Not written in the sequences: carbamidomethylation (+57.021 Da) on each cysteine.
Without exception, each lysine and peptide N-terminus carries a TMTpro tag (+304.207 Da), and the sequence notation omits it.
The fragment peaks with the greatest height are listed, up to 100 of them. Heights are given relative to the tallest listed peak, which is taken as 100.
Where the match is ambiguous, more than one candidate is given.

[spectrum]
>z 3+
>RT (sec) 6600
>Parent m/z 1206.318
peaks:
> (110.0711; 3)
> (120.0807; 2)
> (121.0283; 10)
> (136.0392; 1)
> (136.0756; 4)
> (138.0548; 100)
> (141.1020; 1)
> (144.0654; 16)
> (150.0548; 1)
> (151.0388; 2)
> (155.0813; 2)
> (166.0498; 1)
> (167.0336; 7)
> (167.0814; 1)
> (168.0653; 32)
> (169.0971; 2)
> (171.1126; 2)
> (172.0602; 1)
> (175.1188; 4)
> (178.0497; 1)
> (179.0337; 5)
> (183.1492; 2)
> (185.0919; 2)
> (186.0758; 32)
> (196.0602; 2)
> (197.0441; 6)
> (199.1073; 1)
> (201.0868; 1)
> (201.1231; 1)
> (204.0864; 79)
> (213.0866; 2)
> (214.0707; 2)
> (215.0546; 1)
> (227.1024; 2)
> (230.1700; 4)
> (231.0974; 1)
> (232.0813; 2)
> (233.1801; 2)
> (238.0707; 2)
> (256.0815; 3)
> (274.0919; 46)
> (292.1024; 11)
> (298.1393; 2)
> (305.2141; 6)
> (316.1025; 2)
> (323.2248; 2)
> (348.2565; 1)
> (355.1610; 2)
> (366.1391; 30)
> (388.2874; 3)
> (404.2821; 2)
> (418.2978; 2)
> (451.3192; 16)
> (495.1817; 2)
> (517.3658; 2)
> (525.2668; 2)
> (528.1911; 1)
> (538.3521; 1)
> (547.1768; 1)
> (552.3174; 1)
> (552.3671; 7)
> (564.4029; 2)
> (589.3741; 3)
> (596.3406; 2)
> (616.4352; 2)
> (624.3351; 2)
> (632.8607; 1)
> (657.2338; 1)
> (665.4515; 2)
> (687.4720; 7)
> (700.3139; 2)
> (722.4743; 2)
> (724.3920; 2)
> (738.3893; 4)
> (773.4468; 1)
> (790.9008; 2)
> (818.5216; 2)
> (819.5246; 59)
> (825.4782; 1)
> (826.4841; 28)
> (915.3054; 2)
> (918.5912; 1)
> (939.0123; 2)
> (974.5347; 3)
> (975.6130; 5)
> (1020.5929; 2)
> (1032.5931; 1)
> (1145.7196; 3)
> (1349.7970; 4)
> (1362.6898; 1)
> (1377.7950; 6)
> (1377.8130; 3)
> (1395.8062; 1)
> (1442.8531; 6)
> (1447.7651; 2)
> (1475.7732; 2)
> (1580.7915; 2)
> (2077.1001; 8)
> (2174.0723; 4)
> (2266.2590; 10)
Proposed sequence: QRPAS[+79.9663]PPPFLPATTEAEPAEGLGVPGLTK
Posterior probability: 0.99
Modifications: phosphorylation on S5
Chemical formula: C148[13C]14H261N36[15N]4O50P
Theoretical neutral mass: 3615.9199 Da
Explained intensity: 26%
Ion assignments: 819.5246 (y5) | 826.4841 (b5-H3PO4) | 451.3192 (y1) | 2077.1001 (b17-H3PO4) | 552.3671 (y2) | 1377.7950 (b10-H3PO4) | 1442.8531 (y12) | 305.2141 (intact tag) | 975.6130 (y7) | 738.3893 (b10(2+)) | 1145.7196 (y9) | 589.3741 (b2) | 974.5347 (b16-H3PO4(2+)) | 298.1393 (internal AEP) | 722.4743 (y4) | 355.1610 (internal PAEG) | 120.0807 (imm F) | 665.4515 (y3) | 525.2668 (internal PAEGLG) | 1475.7732 (b10) | 939.0123 (b15-H3PO4(2+)) | 1020.5929 (b7-H3PO4) | 1362.6898 (b9) | 918.5912 (y6) | 552.3174 (internal PPPFL) | 773.4468 (b12-H3PO4(2+)) | 632.8607 (b9-H3PO4(2+))

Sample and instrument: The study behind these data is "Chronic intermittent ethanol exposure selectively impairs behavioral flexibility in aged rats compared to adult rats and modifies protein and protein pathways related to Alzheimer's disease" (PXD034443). The sample was taken from Rattus norvegicus. The sample: material: hippocampus; time: aged (70 weeks old at start); extract: phosphopeptide enrichment; tmt mix: ethanol gavage and water gavage rats; fraction: 4. For digestion, trypsin was used. MS used: Q Exactive HF.